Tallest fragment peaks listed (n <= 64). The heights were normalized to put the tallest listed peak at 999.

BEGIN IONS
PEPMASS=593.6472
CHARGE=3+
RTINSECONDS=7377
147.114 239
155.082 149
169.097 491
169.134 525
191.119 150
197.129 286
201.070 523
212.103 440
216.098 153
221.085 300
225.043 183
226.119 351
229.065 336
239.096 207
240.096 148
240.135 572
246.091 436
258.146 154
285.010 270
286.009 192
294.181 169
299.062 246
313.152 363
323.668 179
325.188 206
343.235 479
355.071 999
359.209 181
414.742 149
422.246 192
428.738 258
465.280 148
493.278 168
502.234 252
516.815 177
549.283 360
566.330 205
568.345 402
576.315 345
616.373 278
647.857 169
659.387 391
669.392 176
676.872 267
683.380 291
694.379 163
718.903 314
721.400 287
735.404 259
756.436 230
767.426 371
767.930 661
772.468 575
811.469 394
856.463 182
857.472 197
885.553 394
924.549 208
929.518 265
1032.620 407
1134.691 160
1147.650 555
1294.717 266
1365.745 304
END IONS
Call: MNPAAFDFLLQRVEK
Match probability: 99%
Close rivals: nothing close
Elemental formula: C81H127N21O22S; Calculated monoisotopic mass: 1777.9185 Da; Error: +0.7 ppm; Explained intensity: 35%; Backbone bonds with an ion: 10 of 14; Protein: DNA polymerase epsilon catalytic subunit A (POLE, Q07864); Location: 562-576; Taxon: Homo sapiens; Measured neutral mass: 1777.920 Da; Residues whose order the peaks leave open: M1-N2, Q11-E14
Assigned peaks: y1 = 147.114, b2-NH3 = 229.065, int PAA = 240.135, b2 = 246.091, y2-H2O = 258.146, int PAAFD = 502.234, y8++ = 516.815, y10++ = 647.857, y5 = 659.387, y11++ = 683.380, y12++ = 718.903, y13++ = 767.426, y13++ isotope = 767.930, y6 = 772.468, y7 = 885.553, y8 = 1032.620, y9 = 1147.650, y10 = 1294.717, y11 = 1365.745

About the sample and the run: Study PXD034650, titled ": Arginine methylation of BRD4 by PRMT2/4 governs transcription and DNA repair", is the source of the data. Species: Homo sapiens. Experimental condition: strain: HEK293T; material: Myc-BRD4 immunoprecipitate gel band; genotype: overexpression of Myc-BRD4. The protease here was trypsin. These are HCD spectra acquired on Orbitrap Fusion Lumos.